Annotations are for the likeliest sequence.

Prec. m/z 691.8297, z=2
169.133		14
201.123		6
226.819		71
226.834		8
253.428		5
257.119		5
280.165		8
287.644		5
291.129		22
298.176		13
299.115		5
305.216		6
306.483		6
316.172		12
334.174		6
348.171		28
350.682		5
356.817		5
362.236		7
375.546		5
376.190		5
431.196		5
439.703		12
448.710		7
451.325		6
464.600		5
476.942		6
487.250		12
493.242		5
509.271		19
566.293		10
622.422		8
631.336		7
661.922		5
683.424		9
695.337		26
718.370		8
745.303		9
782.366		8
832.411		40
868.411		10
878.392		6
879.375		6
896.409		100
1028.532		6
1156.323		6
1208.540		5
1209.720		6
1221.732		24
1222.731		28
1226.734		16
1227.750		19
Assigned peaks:
291.129: y3
487.250: y5
362.236: b1
509.271: b2
566.293: b3
695.337: b4
782.366: b5
896.409: b6
631.336: b4-64
718.370: b5-64
832.411: b6-64
878.392: b6-18
879.375: b6-17
1028.532: b8-64
868.411: a6
280.165: PVT-18 internal
298.176: PVT internal
305.216: cleaved tag
Potential peptides:
1. (tmtpro)-GM(ox)GESNPVTGN	confident
Mods: a TMTpro tag on the N-terminus and oxidation on M2
Formula: C49[13C]7H92N14[15N]2O22S
Bond coverage: 7 of 10
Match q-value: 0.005
Stretches of unproven order: P7-V8, T9-N11

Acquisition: Proteins were subjected to digestion with trypsin. Note that the instrument was Orbitrap Fusion Lumos.